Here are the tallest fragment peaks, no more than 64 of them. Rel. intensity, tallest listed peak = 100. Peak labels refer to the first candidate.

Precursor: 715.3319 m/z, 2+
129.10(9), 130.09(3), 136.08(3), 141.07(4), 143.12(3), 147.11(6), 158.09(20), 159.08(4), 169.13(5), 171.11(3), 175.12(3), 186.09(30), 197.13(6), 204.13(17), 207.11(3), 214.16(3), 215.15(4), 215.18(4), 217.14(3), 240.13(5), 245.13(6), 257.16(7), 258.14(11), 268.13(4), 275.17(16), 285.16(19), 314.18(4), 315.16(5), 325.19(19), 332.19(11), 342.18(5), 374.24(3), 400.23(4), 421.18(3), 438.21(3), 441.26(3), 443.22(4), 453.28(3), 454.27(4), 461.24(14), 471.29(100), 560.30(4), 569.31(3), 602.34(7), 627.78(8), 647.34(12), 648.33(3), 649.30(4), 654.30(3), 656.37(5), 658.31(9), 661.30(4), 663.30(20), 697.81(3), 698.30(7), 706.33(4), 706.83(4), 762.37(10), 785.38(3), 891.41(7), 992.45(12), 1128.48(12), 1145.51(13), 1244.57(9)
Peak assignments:
147.11 y1
204.13 y2
332.19 y3
461.24 y4
560.30 y5
647.34 y6
762.37 y7
891.41 y8
992.45 y9
1145.51 y10
1244.57 y11
658.31 y12++
186.09 b2
285.16 b3
438.21 b4
129.10 y1-H2O
130.09 y1-NH3
314.18 y3-H2O
315.16 y3-NH3
443.22 y4-H2O
1128.48 y10-NH3
649.30 y12-H2O++
268.13 b3-NH3
421.18 b4-NH3
158.09 a2
257.16 a3
706.33 p-H2O++
143.12 internal AV-CO
171.11 internal AV
706.83 p-H2O++ iso1
Call: NAVH[Oxidation]TEDSVEQGK [90%]
PTMs: oxidation on H4; Formula: C57H92N18O25; Calculated monoisotopic mass: 1428.6481 Da; Mass error: +0.8 ppm; Explained intensity: 48%; Bond coverage: 12 of 12; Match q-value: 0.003; Source protein: Asn/thr-rich large protein family protein (Esi_0024_0055, D8LJ44); Protein positions: 174-186; Observed mass: 1428.649 Da; Residues whose order the peaks leave open: none

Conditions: The sample was prepared from Ectocarpus siliculosus. Proteins were digested with trypsin. Acquisition details: instrument Q Exactive HF-X, fragmentation HCD.